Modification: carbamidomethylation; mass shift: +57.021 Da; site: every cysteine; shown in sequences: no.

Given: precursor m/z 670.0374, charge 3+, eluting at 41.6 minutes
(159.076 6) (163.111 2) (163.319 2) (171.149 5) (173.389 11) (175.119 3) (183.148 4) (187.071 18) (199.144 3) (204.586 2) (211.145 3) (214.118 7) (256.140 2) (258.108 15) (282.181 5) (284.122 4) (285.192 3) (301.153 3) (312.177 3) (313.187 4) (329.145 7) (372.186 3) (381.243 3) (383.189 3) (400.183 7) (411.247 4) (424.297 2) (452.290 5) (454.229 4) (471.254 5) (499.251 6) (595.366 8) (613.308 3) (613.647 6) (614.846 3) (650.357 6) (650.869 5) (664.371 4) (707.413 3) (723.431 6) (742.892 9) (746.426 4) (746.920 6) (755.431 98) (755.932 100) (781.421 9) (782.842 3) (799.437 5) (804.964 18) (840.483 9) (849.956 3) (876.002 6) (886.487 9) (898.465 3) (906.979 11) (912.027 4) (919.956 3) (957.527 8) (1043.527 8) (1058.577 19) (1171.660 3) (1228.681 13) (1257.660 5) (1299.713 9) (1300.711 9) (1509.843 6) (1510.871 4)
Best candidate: GEAAAVPLAGLTAYQALVHR
Certainty: near certain, 99%
Modified residues: none
Error: +0.1 ppm
Matched intensity: 77%
Bond coverage: 16 of 19
Neutral mass: 2007.090 Da
Interpreted peaks:
a2: 159.076
y1: 175.119
internal PL-CO: 183.148
b2: 187.071
internal PL: 211.145
internal AAA: 214.118
b3: 258.108
internal PLA: 282.181
a4: 301.153
y2: 312.177
internal QAL: 313.187
b4: 329.145
a5: 372.186
b5: 400.183
y3: 411.247
internal PLAGL: 452.290
a6: 471.254
b6: 499.251
y5: 595.366
y11 2+: 614.846
y12 2+: 650.357
y6: 723.431
y14-H2O 2+: 746.426
y14-NH3 2+: 746.920
y14 2+: 755.431
y14 2+ isotope: 755.932
y15 2+: 804.964
y16 2+: 840.483
y17 2+: 876.002
y7: 886.487
y8: 957.527
y9: 1058.577
y10: 1171.660
y11: 1228.681
y12: 1299.713
y12 isotope: 1300.711
y14: 1509.843

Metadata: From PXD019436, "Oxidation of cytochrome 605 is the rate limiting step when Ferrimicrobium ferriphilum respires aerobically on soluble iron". Species: Ferrimicrobium acidiphilum DSM 19497. Experimental condition: run type: fraction series; strain: DSM 19497; material: cells; fraction: basic reverse phase fraction 03. Protease used: trypsin. Instrument: Orbitrap Fusion, HCD.